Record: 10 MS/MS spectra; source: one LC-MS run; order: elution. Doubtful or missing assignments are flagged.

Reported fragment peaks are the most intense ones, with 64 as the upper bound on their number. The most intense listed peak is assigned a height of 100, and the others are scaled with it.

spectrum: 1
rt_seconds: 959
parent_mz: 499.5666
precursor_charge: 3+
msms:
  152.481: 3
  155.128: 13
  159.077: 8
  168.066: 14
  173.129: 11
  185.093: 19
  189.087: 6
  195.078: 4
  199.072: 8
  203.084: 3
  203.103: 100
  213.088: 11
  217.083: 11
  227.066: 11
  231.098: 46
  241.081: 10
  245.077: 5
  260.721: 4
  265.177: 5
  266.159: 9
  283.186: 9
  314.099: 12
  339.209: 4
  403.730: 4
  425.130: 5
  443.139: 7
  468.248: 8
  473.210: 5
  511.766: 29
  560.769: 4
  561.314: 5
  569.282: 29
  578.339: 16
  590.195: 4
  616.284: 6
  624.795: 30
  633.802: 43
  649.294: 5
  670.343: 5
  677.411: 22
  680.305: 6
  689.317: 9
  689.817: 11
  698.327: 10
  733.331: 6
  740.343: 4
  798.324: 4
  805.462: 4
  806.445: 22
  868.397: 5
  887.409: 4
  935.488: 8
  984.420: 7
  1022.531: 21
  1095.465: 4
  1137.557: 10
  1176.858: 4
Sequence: TEEDSEEVR(+10)EQK(+8) (confidence 99%)
Molecular formula: C46[13C]12H95N11[15N]6O28
Backbone bonds with an ion: 10 of 11
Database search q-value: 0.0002
Organism: Homo sapiens
Fragment matches: [(155.13, "y1"), (283.19, "y2"), (578.34, "y4"), (677.41, "y5"), (339.21, "y5++"), (806.45, "y6"), (403.73, "y6++"), (935.49, "y7"), (468.25, "y7++"), (1022.53, "y8"), (511.77, "y8++"), (1137.56, "y9"), (569.28, "y9++"), (633.80, "y10++"), (698.33, "y11++"), (231.10, "b2"), (265.18, "y2-H2O"), (266.16, "y2-NH3"), (561.31, "y4-NH3"), (560.77, "y9-NH3++"), (624.80, "y10-H2O++"), (689.32, "y11-H2O++"), (689.82, "y11-NH3++"), (213.09, "b2-H2O"), (203.10, "a2"), (189.09, "int SE-CO"), (199.07, "int SE-H2O"), (217.08, "int SE"), (227.07, "int ED-H2O"), (245.08, "int ED")]

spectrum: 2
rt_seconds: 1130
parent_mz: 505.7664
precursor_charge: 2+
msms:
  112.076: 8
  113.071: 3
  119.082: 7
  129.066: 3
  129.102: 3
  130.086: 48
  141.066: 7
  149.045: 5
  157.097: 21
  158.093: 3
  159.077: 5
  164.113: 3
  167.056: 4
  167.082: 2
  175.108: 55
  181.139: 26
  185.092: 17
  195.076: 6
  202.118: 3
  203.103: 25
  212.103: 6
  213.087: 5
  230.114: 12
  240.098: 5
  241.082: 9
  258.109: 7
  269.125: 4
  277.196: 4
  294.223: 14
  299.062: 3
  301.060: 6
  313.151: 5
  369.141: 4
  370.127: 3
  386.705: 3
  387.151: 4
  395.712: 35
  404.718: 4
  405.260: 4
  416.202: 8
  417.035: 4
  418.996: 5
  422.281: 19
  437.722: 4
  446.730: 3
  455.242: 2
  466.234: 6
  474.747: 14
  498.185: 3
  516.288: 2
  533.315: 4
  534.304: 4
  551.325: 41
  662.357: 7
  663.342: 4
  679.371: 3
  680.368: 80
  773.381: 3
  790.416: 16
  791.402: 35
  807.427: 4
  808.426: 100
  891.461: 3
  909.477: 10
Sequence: TTQEEQLR(+6) (confidence 99%)
Molecular formula: C34[13C]6H69N13O17
Backbone bonds with an ion: 7 of 7
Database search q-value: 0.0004
Organism: Homo sapiens
Fragment matches: [(181.14, "y1"), (294.22, "y2"), (422.28, "y3"), (551.33, "y4"), (680.37, "y5"), (808.43, "y6"), (404.72, "y6++"), (909.48, "y7"), (455.24, "y7++"), (203.10, "b2"), (164.11, "y1-NH3"), (277.20, "y2-NH3"), (405.26, "y3-NH3"), (533.32, "y4-H2O"), (534.30, "y4-NH3"), (662.36, "y5-H2O"), (663.34, "y5-NH3"), (790.42, "y6-H2O"), (791.40, "y6-NH3"), (395.71, "y6-H2O++"), (891.46, "y7-H2O"), (446.73, "y7-NH3++"), (185.09, "b2-H2O"), (313.15, "b3-H2O"), (175.11, "a2"), (202.12, "int TQ-CO"), (212.10, "int TQ-H2O"), (230.11, "int TQ"), (240.10, "int QE-H2O"), (258.11, "int QE"), (369.14, "int QEE-H2O"), (387.15, "int QEE")]

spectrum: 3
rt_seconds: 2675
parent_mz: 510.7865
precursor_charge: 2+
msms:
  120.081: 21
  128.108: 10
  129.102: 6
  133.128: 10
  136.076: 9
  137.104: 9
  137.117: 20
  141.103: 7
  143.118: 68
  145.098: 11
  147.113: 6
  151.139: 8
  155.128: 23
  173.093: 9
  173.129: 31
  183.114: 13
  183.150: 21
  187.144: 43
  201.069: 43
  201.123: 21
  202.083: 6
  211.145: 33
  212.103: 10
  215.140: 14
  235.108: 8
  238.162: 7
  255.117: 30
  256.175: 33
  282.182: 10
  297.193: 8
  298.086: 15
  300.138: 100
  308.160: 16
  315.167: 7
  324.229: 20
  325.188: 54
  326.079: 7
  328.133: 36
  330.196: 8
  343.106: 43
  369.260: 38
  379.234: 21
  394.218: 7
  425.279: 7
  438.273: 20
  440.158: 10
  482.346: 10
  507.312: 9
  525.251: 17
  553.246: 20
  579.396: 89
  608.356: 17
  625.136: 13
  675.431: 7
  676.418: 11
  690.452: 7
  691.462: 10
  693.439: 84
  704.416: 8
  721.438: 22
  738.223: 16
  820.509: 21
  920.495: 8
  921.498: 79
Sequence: VC[+125.0477]NPIITK[+8.0142] (confidence 90%)
Organism: Homo sapiens
Fragment matches: [(155.13, "y1"), (256.18, "y2"), (369.26, "y3"), (482.35, "y4"), (579.40, "y5"), (693.44, "y6"), (921.50, "y7"), (328.13, "b2"), (137.12, "y1-H2O"), (238.16, "y2-H2O"), (675.43, "y6-H2O"), (676.42, "y6-NH3"), (300.14, "a2"), (324.23, "int PII"), (325.19, "int NPI"), (425.28, "int PIIT"), (438.27, "int NPII"), (440.16, "int C[+125.0477]NP"), (553.25, "int C[+125.0477]NPI")]

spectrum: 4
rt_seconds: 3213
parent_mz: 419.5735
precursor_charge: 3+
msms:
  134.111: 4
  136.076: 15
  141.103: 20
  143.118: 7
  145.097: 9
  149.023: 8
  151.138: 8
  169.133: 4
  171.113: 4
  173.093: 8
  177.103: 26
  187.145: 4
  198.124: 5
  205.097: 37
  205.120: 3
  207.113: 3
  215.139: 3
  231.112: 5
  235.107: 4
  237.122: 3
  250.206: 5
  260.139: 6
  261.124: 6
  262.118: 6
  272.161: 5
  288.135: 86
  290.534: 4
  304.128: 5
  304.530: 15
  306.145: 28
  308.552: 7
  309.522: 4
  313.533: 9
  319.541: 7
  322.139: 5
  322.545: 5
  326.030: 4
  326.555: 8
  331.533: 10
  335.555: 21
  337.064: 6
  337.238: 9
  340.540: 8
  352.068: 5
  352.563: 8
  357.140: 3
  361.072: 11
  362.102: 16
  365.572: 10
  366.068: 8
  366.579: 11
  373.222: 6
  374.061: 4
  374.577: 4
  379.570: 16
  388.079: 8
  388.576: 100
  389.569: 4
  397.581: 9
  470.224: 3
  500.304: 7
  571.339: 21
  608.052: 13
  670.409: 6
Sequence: TAVDSLVAYSVK(+4) (confidence 90%)
Molecular formula: C56H89[2H]4N13O19
Backbone bonds with an ion: 8 of 11
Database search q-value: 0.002
Organism: Homo sapiens
Fragment matches: [(151.14, "y1"), (250.21, "y2"), (337.24, "y3"), (500.30, "y4"), (571.34, "y5"), (670.41, "y6"), (173.09, "b2"), (272.16, "b3"), (134.11, "y1-NH3"), (145.10, "a2"), (136.08, "immonium Y")]

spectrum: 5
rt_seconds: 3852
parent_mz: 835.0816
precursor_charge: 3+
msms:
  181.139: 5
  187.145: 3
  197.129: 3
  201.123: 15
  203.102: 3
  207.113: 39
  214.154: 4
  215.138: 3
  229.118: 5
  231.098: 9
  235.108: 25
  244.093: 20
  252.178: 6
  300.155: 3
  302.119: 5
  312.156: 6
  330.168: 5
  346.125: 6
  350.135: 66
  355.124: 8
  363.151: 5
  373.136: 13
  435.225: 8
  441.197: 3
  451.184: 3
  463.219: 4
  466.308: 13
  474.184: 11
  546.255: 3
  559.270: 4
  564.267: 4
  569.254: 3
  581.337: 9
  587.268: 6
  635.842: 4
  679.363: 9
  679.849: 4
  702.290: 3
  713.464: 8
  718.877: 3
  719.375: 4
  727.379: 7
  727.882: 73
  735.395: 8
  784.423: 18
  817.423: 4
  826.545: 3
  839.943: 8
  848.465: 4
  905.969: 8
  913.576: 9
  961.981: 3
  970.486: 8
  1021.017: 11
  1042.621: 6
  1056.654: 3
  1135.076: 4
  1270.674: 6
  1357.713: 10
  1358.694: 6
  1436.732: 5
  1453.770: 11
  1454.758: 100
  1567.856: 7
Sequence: YADLTEDQLPSC[+125.0477]ESLK[+4.0251]DTIAR[+6.0201] (confidence 90%)
Organism: Homo sapiens
Fragment matches: [(181.14, "y1"), (252.18, "y2"), (466.31, "y4"), (581.34, "y5"), (713.46, "y6"), (826.55, "y7"), (913.58, "y8"), (1042.62, "y9"), (1270.67, "y10"), (635.84, "y10++"), (1357.71, "y11"), (679.36, "y11++"), (1454.76, "y12"), (727.88, "y12++"), (1567.86, "y13"), (784.42, "y13++"), (848.47, "y14++"), (905.97, "y15++"), (970.49, "y16++"), (1021.02, "y17++"), (1135.08, "y19++"), (235.11, "b2"), (350.14, "b3"), (463.22, "b4"), (564.27, "b5"), (1436.73, "y12-H2O"), (718.88, "y12-H2O++"), (719.38, "y12-NH3++"), (839.94, "y14-NH3++"), (961.98, "y16-NH3++"), (546.26, "b5-H2O"), (207.11, "a2"), (435.23, "a4"), (187.15, "int LT-CO"), (197.13, "int LT-H2O"), (201.12, "int SL"), (203.10, "int TE-CO"), (215.14, "int LT"), (229.12, "int DL"), (231.10, "int TE"), (244.09, "int DQ"), (300.16, "int ADL"), (312.16, "int DLT-H2O"), (330.17, "int DLT"), (346.13, "int TED"), (355.12, "int EDQ-H2O"), (373.14, "int EDQ"), (474.18, "int TEDQ")]

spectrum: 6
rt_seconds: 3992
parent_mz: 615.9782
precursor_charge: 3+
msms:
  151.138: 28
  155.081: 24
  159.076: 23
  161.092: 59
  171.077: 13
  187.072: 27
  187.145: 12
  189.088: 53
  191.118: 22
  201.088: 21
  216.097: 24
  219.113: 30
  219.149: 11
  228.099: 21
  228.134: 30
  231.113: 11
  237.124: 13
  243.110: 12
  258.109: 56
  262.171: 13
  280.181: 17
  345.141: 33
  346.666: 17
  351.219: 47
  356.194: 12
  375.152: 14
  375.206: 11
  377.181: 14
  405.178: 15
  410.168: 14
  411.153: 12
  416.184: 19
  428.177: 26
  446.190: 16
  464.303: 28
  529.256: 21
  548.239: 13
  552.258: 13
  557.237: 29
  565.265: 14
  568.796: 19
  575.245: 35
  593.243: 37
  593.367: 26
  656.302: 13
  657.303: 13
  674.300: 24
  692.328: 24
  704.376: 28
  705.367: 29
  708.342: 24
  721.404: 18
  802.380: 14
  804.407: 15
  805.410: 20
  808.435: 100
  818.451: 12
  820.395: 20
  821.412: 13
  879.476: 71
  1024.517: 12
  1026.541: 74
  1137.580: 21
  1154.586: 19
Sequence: STGEAFVQFASQEIAEK(+4) (confidence 99%)
Molecular formula: C81H120[2H]4N20O29
Backbone bonds with an ion: 12 of 16
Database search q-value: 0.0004
Fragment matches: [(151.14, "y1"), (280.18, "y2"), (351.22, "y3"), (464.30, "y4"), (721.40, "y6"), (808.44, "y7"), (879.48, "y8"), (1026.54, "y9"), (189.09, "b2"), (375.15, "b4"), (446.19, "b5"), (692.33, "b7"), (262.17, "y2-H2O"), (704.38, "y6-NH3"), (1137.58, "y10-NH3"), (568.80, "y10-H2O++"), (171.08, "b2-H2O"), (228.10, "b3-H2O"), (428.18, "b5-H2O"), (575.25, "b6-H2O"), (802.38, "b8-H2O"), (161.09, "a2"), (159.08, "int TG"), (187.07, "int GE"), (191.12, "int AF-CO"), (201.09, "int EA"), (216.10, "int SQ"), (219.11, "int AF"), (228.13, "int VQ"), (258.11, "int QE"), (345.14, "int SQE"), (375.21, "int FVQ"), (405.18, "int GEAF")]

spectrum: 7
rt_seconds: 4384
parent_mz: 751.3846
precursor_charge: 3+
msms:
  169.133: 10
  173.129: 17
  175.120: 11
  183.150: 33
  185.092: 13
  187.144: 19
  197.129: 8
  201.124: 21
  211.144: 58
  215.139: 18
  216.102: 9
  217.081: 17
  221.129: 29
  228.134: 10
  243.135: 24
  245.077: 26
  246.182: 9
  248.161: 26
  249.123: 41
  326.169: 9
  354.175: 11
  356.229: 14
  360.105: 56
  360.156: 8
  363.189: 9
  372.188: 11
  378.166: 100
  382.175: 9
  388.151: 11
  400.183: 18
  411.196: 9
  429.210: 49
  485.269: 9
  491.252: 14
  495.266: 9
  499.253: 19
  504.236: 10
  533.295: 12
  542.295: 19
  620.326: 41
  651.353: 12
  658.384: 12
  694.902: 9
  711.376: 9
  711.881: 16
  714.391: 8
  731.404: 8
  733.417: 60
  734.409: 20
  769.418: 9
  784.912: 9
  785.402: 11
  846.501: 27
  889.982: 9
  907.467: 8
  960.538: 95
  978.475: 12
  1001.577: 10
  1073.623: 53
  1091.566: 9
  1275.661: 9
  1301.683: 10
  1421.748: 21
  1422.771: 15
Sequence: DEDIPLFPVQTKYMDVVK(gg) with an M+1 precursor (confidence 55%); alternatively something unlisted (confidence 45%)
Fragment matches: [(1421.75, "y11"), (711.38, "y11++"), (784.91, "y12++"), (889.98, "y14++"), (245.08, "b2"), (360.11, "b3"), (217.08, "a2"), (711.88, "y11++ M+1")]

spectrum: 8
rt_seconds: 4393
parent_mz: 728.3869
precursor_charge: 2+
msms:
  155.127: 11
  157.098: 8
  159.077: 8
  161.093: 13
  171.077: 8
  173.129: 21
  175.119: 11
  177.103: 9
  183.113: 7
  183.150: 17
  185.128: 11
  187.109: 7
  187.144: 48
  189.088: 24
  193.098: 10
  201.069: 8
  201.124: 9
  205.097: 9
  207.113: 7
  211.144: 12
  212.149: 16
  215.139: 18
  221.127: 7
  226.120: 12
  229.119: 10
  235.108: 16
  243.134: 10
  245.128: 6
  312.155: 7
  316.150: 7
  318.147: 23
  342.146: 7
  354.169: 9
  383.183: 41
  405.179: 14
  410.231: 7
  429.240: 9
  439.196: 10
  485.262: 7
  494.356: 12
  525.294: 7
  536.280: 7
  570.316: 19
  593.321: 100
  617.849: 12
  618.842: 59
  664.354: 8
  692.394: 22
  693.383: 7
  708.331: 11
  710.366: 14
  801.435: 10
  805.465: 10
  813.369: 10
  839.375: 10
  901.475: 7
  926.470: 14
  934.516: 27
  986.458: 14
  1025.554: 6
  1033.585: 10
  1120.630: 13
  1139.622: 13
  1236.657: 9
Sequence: STFSVEIVPIC[+125.0477]K[+8.0142] (confidence 90%)
Organism: Homo sapiens
Fragment matches: [(155.13, "y1"), (383.18, "y2"), (593.32, "y4"), (692.39, "y5"), (934.52, "y7"), (1033.59, "y8"), (189.09, "b2"), (171.08, "b2-H2O"), (318.15, "b3-H2O"), (405.18, "b4-H2O"), (161.09, "a2"), (316.15, "int SVE")]

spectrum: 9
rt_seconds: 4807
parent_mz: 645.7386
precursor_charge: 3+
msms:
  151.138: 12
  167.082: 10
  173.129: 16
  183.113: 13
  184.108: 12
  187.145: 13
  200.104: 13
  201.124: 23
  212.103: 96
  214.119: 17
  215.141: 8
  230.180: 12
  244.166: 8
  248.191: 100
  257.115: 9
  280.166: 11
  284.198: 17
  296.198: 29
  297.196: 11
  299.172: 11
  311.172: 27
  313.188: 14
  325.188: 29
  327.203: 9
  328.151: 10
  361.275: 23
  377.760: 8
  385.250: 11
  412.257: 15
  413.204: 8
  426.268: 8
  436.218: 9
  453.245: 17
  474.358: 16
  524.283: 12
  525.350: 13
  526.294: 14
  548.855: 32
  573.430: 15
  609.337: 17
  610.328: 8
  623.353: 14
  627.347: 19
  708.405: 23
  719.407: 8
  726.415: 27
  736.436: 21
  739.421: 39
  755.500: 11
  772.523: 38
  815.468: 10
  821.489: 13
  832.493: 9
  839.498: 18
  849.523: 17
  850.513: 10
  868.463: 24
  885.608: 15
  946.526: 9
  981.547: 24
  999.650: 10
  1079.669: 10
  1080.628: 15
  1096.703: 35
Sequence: VTIAQGGVLPNIQAVLLPK(+4) (confidence 99%)
Molecular formula: C89H151[2H]4N23O24
Backbone bonds with an ion: 12 of 18
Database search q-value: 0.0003
Fragment matches: [(151.14, "y1"), (248.19, "y2"), (361.28, "y3"), (474.36, "y4"), (573.43, "y5"), (772.52, "y7"), (885.61, "y8"), (999.65, "y9"), (1096.70, "y10"), (548.86, "y10++"), (201.12, "b2"), (627.35, "b7"), (726.42, "b8"), (839.50, "b9"), (230.18, "y2-H2O"), (755.50, "y7-NH3"), (1079.67, "y10-NH3"), (183.11, "b2-H2O"), (296.20, "b3-H2O"), (609.34, "b7-H2O"), (708.41, "b8-H2O"), (821.49, "b9-H2O"), (173.13, "a2"), (184.11, "int PN-CO"), (187.15, "int TI-CO"), (200.10, "int AQ"), (212.10, "int PN"), (214.12, "int GGV"), (215.14, "int TI"), (284.20, "int AVL"), (299.17, "int QAV"), (313.19, "int IAQ"), (325.19, "int LPN"), (327.20, "int GGVL"), (412.26, "int IQAV"), (453.25, "int PNIQ"), (524.28, "int PNIQA"), (623.35, "int PNIQAV")]

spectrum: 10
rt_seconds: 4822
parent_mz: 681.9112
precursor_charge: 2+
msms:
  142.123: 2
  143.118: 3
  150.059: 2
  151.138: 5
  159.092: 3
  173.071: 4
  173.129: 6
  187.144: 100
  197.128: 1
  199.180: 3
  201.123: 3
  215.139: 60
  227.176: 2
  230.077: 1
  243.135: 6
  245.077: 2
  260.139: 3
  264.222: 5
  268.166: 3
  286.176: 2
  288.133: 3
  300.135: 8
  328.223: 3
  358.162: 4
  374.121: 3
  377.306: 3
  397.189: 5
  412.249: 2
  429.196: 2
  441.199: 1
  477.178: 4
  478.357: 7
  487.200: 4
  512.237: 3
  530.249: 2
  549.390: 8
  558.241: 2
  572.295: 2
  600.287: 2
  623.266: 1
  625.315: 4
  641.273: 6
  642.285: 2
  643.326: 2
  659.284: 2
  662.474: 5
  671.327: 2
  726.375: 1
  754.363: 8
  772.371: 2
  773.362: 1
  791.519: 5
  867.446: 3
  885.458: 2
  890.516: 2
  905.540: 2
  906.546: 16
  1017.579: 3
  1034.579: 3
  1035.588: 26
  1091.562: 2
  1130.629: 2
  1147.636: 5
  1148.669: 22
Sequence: TLIEDEIATILK(+4) (confidence 90%)
Molecular formula: C61H103[2H]4N13O21
Backbone bonds with an ion: 10 of 11
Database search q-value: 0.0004
Organism: Homo sapiens
Fragment matches: [(151.14, "y1"), (264.22, "y2"), (377.31, "y3"), (478.36, "y4"), (549.39, "y5"), (662.47, "y6"), (791.52, "y7"), (906.55, "y8"), (1035.59, "y9"), (1148.67, "y10"), (215.14, "b2"), (328.22, "b3"), (572.30, "b5"), (885.46, "b8"), (1017.58, "y9-H2O"), (197.13, "b2-H2O"), (867.45, "b8-H2O"), (187.14, "a2"), (199.18, "int LI-CO"), (227.18, "int LI"), (243.14, "int IE"), (245.08, "int ED"), (268.17, "int IAT-H2O"), (286.18, "int IAT"), (358.16, "int IED"), (374.12, "int EDE"), (429.20, "int DEIA")]

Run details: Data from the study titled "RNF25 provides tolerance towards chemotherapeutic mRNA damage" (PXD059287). Sample source (organism): Homo sapiens. The study asks how cells tolerate RNA damage caused by the chemotherapeutic nucleoside analogue azacytidine, and identifies RNF25 as a resistance factor and GCN1/GCN2 as mediators of the integrated stress response. Triple-SILAC-labelled HAP1 cells of different genotypes (control AAVS, RNF25, GCN1 or GCN2 knockout) were treated with cytidine or azacytidine for 4 hours. Labels were pooled, and ubiquitylome (diGly) and phosphoproteome enrichments were analysed. SILAC HAP1 lysates (RIPA, 500 mM NaCl, sonication) pooled 1:1:1, acetone precipitated, trypsin digested; diGly antibody or TiO2 enrichment, SCX fractionation, StageTips; nanoLC C18 55 cm, DDA top15 HCD on Orbitrap. Recorded for this sample: strain: HAP1; material: cells; dose: 5 µM; time: 4 hours; extract: diGly (ubiquitin remnant) peptide enrichment. The peptides result from digestion with trypsin. Measured on Q Exactive Plus (HCD).